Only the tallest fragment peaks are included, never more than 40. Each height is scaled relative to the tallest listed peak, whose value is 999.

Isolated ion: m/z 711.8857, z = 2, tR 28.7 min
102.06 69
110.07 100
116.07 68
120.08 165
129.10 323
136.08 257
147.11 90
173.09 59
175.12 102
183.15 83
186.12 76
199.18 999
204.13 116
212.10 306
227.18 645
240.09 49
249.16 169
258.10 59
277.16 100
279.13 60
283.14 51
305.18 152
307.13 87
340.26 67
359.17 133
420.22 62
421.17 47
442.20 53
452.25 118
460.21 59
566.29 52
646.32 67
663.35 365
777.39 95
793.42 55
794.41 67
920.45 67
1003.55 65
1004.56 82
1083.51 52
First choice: IILYE(me)NPNFTGK (probable, 90%)
Mods: methylation on E5
Chemical formula: C67H103N15O19
Theoretical neutral mass: 1421.7555 Da
Bonds covered: 10 of 11
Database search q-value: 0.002
Taxon: Mus musculus
Neutral mass: 1421.757 Da
Order not shown by the fragments: none
Annotated peaks: 147.11 (y1), 204.13 (y2), 305.18 (y3), 452.25 (y4), 566.29 (y5), 663.35 (y6), 777.39 (y7), 920.45 (y8), 1083.51 (y9), 227.18 (b2), 340.26 (b3), 129.10 (y1-H2O), 186.12 (y2-H2O), 646.32 (y6-NH3), 199.18 (a2), 212.10 (internal-NP), 249.16 (internal-LY-CO), 277.16 (internal-LY), 279.13 (internal-YE(me)-CO), 307.13 (internal-YE(me)), 359.17 (internal-PNF), 420.22 (internal-LYE(me)), 120.08 (F immonium), 136.08 (Y immonium)

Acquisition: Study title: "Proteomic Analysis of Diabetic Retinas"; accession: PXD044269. The specimen is from Mus musculus. Sample details: strain: C57BL/6J; material: retina; extract: global proteome (no glycan enrichment). The proteins had been digested by trypsin. Acquired on LTQ Orbitrap Velos with HCD.